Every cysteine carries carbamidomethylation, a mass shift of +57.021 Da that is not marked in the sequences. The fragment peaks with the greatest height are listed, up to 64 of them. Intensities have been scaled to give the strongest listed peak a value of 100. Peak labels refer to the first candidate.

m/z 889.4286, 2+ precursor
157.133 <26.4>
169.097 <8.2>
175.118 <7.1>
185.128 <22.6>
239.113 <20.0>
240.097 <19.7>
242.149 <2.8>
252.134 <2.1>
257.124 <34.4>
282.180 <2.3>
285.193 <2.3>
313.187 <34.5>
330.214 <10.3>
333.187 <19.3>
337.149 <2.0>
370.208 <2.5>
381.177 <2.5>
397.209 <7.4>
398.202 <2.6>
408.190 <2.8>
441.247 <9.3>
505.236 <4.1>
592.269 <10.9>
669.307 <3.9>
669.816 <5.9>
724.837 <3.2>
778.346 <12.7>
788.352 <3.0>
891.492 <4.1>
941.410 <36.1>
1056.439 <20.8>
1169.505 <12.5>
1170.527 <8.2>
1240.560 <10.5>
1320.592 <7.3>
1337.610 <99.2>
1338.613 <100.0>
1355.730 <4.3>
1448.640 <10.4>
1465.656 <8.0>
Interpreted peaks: 1338.61 [y(12) iso1] | 1337.61 [y(12)] | 941.41 [y(8)] | 313.19 [b(3)] | 257.12 [internal QQ] | 157.13 [a(2)] | 185.13 [b(2)] | 1056.44 [y(9)] | 333.19 [y(3)] | 778.35 [y(7)] | 592.27 [y(6)] | 1240.56 [y(11)] | 1448.64 [y(13)-NH3] | 441.25 [b(4)] | 169.10 [internal PA] | 1465.66 [y(13)] | 397.21 [internal PALD] | 1320.59 [y(12)-NH3] | 175.12 [y(1)] | 505.24 [y(5)] | 669.31 [y(12)++] | 242.15 [internal IQ] | 370.21 [internal IQQ] | 282.18 [internal PAL] | 285.19 [a(3)]
Proposed peptides:
- AIQQPALDYWSGDSAR [very strong]
Elemental formula: C78H116N22O26
Calculated mass: 1776.8431 Da
Intensity explained: 83%
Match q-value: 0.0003

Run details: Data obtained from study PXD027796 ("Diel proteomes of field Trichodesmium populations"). Digestion was done with trypsin. Recorded on Q Exactive HF.